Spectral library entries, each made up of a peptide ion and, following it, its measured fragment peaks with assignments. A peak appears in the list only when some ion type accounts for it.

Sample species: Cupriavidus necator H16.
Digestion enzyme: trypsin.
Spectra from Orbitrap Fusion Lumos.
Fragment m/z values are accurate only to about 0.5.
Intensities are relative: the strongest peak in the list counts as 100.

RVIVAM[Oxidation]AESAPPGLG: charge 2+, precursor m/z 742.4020
> 129.0 | 15.1 <a1+>
> 189.0 | 6.6 <y2+>
> 246.1 | 9.0 <y3+>
> 343.2 | 22.6 <y4+>
> 440.2 | 100.0 <y5+>
> 441.2 | 17.6 <y5+ iso1>
> 511.2 | 7.0 <y6+>
> 686.3 | 11.4 <b6+>
> 1016.4 | 13.3 <y11+>
> 1044.4 | 41.3 <b10+>
Assignment confidence: secure

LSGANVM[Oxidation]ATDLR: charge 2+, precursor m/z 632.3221
> 173.0 | 18.3 <a2+>
> 201.0 | 25.2 <b2+>
> 240.0 | 36.7 <b3-H2O+>
> 288.1 | 90.0 <y2+>
> 301.1 | 13.8 <a4+>
> 443.2 | 15.0 <b5+>
> 504.2 | 13.3 <y4+>
> 542.1 | 23.0 <b6+>
> 575.2 | 68.8 <y5+>
> 722.3 | 100.0 <y6+>
> 821.3 | 51.1 <y7+>
> 822.3 | 13.5 <y7+ iso1>
> 935.3 | 41.8 <y8+>
> 936.3 | 27.4 <y8+ iso1>
> 1063.3 | 19.0 <y10+>
Assignment confidence: secure